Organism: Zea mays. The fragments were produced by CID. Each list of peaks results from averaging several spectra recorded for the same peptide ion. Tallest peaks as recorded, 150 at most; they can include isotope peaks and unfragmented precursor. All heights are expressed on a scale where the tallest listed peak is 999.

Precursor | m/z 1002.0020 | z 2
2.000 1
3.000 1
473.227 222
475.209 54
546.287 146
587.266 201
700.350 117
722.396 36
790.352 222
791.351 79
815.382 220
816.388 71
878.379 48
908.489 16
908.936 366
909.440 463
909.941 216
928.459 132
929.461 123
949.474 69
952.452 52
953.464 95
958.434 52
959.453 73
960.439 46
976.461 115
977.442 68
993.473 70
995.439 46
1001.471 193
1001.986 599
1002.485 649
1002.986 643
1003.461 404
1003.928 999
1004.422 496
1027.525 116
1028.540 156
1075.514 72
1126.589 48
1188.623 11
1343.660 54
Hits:
1. VSPYVDESVVIDINPDNK [0.99]
Calculated monoisotopic mass: 2001.9895 Da
Fragment matches:
y4: 473.227
y5 +N: 587.266
y6 +I: 700.350
y7 +D: 815.382
y8 +I: 928.459
y9 +V: 1027.525
y10 +V: 1126.589
y16^2: 908.936
y17^2 +S: 952.452
b5: 546.287
b7 +DE: 790.352
b9 +SV: 976.461
b10 +V: 1075.514
b9-H2O: 958.434
precursor-NH3^2: 993.473
precursor^2: 1001.986
int(PYVD): 475.209
b7 M+1: 791.351
y7 M+1: 816.388
y16^2 M+1: 909.440
y16^2 M+2: 909.941
y8 M+1: 929.461
precursor^2 M+1: 1002.485
precursor^2 M+2: 1002.986